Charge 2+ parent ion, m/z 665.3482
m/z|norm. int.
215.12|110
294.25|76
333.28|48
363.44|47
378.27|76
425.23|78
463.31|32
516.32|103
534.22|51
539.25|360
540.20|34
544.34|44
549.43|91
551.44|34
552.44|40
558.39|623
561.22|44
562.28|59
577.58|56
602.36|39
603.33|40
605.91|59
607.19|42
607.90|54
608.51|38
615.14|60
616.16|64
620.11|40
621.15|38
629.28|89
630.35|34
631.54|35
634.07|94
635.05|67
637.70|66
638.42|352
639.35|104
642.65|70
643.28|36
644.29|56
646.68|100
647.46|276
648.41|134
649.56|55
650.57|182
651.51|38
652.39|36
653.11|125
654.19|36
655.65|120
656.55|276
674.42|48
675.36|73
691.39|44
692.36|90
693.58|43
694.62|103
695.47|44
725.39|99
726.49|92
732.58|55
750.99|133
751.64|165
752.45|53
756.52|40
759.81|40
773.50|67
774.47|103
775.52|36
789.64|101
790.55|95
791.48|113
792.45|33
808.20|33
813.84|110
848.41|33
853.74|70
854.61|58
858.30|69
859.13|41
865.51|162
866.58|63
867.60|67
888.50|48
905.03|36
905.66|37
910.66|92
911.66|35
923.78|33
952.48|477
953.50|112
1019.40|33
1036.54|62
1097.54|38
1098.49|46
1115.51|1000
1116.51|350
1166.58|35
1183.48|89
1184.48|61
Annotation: 294.25: y2, 425.23: y3, 539.25: y4, 638.42: y5, 751.64: y6, 865.51: y7, 952.48: y8, 1115.51: y9, 558.39: y9²⁺, 215.12: b2, 378.27: b3, 692.36: b6, 791.48: b7, 1036.54: b9, 1183.48: b10, 848.41: y7-NH3, 1097.54: y9-H2O, 1098.49: y9-NH3, 549.43: y9-H2O²⁺, 561.22: b5-H2O, 562.28: b5-NH3, 674.42: b6-H2O, 675.36: b6-NH3, 773.50: b7-H2O, 774.47: b7-NH3, 888.50: b8-NH3, 1019.40: b9-NH3, 1166.58: b10-NH3, 656.55: precursor-H2O²⁺, 540.20: y4 13C, 639.35: y5 13C, 752.45: y6 13C, 775.52: b7-NH3 13C, 792.45: b7 13C, 866.58: y7 13C, 953.50: y8 13C, 1116.51: y9 13C, 1184.48: b10 13C
Top candidate: TLYSNLVNMFK
P(correct): 99%
Elemental formula: C61H96N14O17S
Calculated monoisotopic mass: 1328.6799 Da
Share of listed intensity explained: 58%
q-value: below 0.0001
Protein match: Methyltransferase FkbM domain-containing protein (CGI_10006333, K1PVI5)
Protein's organism: Magallana gigas
Neutral mass: 1328.682 Da

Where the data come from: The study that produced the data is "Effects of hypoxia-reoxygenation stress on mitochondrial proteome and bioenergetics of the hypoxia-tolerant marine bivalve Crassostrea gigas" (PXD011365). The sample comes from Magallana gigas. The sample: material: gill mitochondria; extract: phosphoprotein-enriched mitochondrial proteins. The protease here was trypsin. Fragments were measured at unit resolution, so match them within 0.5 m/z.